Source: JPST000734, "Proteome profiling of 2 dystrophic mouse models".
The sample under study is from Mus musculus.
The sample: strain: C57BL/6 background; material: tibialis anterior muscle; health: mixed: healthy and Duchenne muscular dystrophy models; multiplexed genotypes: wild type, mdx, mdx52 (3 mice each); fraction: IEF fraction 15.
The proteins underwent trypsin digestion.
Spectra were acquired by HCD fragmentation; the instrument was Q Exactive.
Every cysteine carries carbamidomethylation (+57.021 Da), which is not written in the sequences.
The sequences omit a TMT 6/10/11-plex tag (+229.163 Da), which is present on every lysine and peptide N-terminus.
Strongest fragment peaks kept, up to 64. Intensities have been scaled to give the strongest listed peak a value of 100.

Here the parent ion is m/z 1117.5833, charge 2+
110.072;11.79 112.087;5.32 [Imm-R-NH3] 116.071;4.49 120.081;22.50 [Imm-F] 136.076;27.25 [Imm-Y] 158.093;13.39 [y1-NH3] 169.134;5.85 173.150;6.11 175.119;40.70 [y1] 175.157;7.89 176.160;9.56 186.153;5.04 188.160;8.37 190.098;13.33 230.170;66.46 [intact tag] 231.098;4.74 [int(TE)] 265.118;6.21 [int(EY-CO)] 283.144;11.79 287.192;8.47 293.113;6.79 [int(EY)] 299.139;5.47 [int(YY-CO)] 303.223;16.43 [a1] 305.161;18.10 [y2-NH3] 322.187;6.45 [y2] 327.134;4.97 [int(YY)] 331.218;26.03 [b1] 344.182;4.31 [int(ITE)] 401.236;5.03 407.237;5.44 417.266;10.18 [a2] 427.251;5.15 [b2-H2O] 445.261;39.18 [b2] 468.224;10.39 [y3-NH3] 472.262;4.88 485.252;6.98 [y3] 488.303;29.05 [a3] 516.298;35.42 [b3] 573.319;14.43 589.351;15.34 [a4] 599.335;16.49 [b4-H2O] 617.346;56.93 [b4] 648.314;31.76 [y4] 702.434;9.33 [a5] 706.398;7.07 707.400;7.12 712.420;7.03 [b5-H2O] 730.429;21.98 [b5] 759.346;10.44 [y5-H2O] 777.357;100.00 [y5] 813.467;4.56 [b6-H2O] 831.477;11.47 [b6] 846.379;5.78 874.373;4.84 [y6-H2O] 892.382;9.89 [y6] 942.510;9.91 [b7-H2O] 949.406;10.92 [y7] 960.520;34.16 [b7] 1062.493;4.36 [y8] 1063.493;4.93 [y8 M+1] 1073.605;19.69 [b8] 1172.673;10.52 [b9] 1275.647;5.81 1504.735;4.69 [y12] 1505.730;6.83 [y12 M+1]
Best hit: TNATITELVIGN[Deamidated]EYYFR, probability 0.99
Calculated monoisotopic mass: 2233.1470 Da | Error: +2.3 ppm | Explained intensity: 85% | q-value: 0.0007 | Species: Mus musculus | Measured neutral mass: 2233.152 Da